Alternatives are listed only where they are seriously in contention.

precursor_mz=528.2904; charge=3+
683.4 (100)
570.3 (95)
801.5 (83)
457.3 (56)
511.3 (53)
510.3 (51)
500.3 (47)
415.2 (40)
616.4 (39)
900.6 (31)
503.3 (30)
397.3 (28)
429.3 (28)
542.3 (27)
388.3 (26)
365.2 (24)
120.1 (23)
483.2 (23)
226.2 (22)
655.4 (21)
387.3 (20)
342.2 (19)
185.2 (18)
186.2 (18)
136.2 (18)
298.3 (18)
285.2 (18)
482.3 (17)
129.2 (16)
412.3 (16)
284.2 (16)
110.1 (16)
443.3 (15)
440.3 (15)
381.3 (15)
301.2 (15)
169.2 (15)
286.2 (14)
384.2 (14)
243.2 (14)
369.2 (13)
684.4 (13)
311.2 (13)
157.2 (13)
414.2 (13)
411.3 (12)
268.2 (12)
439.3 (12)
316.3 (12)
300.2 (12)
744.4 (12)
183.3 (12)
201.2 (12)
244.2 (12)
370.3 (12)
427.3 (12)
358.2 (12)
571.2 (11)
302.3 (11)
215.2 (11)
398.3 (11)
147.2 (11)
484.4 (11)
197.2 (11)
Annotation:
mz,ion
147.2,y1
388.3,y4
503.3,y5
616.4,y6
744.4,y7
801.5,y8
900.6,y9
342.2,b3
457.3,b4
570.3,b5
683.4,b6
129.2,y1-H2O
243.2,y2-NH3
439.3,b4-H2O
411.3,b8-H2O 2+
429.3,a4
542.3,a5
655.4,a6
110.1,imm. H
120.1,imm. F
571.2,b5 M+1
684.4,b6 M+1
Top hit: HGFDILVGQIDGALK
Conf.: about even
Competing matches: HGFDLLVGQIDGALK (about even)
These differ only by I and L, which have the same mass.

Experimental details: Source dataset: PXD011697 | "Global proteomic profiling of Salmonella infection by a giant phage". Cleavage enzyme: trypsin. Tandem mass spectra were obtained on Orbitrap Fusion Lumos. Fragments were measured at unit resolution, so match them within 0.5 m/z.